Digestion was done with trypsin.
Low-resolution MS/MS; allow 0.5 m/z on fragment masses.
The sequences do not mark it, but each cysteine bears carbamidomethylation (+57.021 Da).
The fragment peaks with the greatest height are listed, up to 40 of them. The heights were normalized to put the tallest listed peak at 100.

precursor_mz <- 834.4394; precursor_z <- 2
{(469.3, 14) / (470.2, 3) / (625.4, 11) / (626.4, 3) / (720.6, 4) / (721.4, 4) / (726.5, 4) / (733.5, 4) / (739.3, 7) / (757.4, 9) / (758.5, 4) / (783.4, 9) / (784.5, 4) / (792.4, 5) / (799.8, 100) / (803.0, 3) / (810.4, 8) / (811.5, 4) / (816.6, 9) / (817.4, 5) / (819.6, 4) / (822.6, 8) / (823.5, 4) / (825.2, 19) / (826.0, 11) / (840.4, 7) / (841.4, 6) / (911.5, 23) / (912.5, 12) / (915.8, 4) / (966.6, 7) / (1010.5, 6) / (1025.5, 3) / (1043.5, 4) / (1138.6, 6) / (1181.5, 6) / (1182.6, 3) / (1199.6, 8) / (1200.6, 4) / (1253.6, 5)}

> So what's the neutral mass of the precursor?
Neutral mass = 2 × (m/z − 1.00728) = 1666.864 Da.

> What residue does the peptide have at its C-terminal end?
Arginine (R).

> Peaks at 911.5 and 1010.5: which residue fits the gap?
The residue mass of valine (V) is 99.1, which matches the gap of 99.0.

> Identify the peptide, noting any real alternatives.
TTVLDQVAGGTGVFFR - very strong, 99%

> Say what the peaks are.
911.5 y(9) | 825.2 precursor-H2O++ | 469.3 y(3) | 912.5 y(9) isotope | 625.4 y(5) | 783.4 y(7) | 757.4 b(7) | 810.4 b(8)-H2O | 1199.6 b(13) | 840.4 y(8) | 739.3 b(7)-H2O | 1010.5 y(10) | 1138.6 y(11) | 1253.6 y(12) | 784.5 y(7) isotope | 726.5 y(6) | 758.5 b(7) isotope | 1043.5 b(11) | 1200.6 b(13) isotope | 733.5 y(14)++ | 1025.5 b(11)-H2O | 626.4 y(5) isotope | 470.2 y(3) isotope

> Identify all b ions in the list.
b7, b11 and b13.

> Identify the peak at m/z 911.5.
Ion y(9) is the peak at m/z 911.5: the last 9 residues (AGGTGVFFR), charge 1+.

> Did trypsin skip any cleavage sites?
None present.